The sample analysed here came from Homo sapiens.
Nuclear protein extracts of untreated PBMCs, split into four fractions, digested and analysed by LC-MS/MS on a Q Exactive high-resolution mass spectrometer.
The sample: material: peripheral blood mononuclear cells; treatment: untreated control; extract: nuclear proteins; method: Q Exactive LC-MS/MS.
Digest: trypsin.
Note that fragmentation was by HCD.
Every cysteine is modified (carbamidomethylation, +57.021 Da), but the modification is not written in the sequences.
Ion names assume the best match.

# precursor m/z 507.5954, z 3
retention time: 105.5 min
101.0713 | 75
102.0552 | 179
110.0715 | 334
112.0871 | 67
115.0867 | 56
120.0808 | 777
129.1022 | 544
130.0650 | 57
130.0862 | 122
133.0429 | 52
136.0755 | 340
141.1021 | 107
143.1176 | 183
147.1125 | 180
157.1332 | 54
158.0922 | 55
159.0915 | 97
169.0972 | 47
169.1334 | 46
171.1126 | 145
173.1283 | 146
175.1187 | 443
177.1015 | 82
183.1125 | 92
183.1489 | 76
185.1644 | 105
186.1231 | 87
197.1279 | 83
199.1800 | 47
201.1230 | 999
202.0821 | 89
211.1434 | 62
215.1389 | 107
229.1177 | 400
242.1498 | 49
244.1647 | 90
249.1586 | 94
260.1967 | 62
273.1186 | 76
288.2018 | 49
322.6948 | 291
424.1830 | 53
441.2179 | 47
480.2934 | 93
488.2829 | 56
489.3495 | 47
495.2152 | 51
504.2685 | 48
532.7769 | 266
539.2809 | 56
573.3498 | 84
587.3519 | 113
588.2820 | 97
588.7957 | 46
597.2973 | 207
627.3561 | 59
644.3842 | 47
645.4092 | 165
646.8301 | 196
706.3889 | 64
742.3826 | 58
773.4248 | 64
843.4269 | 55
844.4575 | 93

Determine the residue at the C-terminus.
Arginine, i.e. R.

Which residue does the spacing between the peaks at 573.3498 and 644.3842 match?
Between the peaks lies a gap of 71.0344, matching alanine (A), for which the residue mass is 71.0371.

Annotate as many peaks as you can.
[(175.12, "y(1) +R"), (573.35, "y(4) +EIR"), (644.38, "y(5) +A"), (322.69, "y(5)^2"), (504.27, "y(8)^2 +FTD"), (532.78, "y(9)^2 +G"), (597.30, "y(10)^2 +E"), (646.83, "y(11)^2 +V"), (229.12, "b(2) +DL"), (158.09, "y(1)-17"), (627.36, "y(5)-17"), (742.38, "y(6)-17"), (843.43, "y(7)-17"), (201.12, "a(2)"), (102.06, "imm. E"), (112.09, "imm. R-17"), (120.08, "imm. F")]

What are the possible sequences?
DLVEGFTDAEIRR - 99%